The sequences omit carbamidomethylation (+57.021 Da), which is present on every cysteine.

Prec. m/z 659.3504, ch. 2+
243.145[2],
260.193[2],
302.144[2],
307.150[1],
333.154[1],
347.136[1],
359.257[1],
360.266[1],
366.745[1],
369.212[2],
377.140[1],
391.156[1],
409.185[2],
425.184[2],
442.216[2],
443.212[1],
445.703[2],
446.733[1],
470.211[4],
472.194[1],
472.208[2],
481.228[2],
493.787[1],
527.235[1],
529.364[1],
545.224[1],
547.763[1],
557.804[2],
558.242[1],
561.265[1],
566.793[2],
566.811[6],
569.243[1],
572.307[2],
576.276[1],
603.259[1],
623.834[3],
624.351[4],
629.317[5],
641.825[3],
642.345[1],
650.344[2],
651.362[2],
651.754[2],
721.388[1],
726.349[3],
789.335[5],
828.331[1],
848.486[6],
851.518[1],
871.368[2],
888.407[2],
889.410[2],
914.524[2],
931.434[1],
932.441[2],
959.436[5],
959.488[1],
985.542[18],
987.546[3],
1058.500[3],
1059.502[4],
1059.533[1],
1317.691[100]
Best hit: ANFHGFDVAVLK
Confidence: very high
Modified residues: none
Molecular formula: C62H92N16O16
Calculated mass: 1316.6877 Da
Explained intensity: 69%
Cleavages seen: 9 of 11
Source protein: Glycine--tRNA ligase alpha subunit (glyQ, B8H516)
Residues: 211-222
Species: Caulobacter vibrioides
Peptide ends: one end was not made by the enzyme
Stretches of unproven order: F6-D7, L11-K12
Assigned peaks: 260.193 [y2] | 529.364 [y5] | 848.486 [y8] | 985.542 [y9] | 566.811 [y10^2+] | 623.834 [y11^2+] | 333.154 [b3] | 470.211 [b4] | 527.235 [b5] | 789.335 [b7] | 888.407 [b8] | 959.436 [b9] | 1058.500 [b10] | 557.804 [y10-H2O^2+] | 871.368 [b8-NH3] | 442.216 [a4] | 931.434 [a9] | 650.344 [prec-H2O^2+] | 1317.691 [prec] | 889.410 [b8 isotope] | 1059.502 [b10 isotope]

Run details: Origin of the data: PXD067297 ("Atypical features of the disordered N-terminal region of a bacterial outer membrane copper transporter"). The sample was taken from Caulobacter vibrioides NA1000. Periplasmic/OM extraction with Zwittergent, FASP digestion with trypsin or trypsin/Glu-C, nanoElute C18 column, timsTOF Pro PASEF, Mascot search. Recorded for this sample: strain: NA1000; medium: PYE. Protease for the digest: trypsin. Spectra from timsTOF Pro.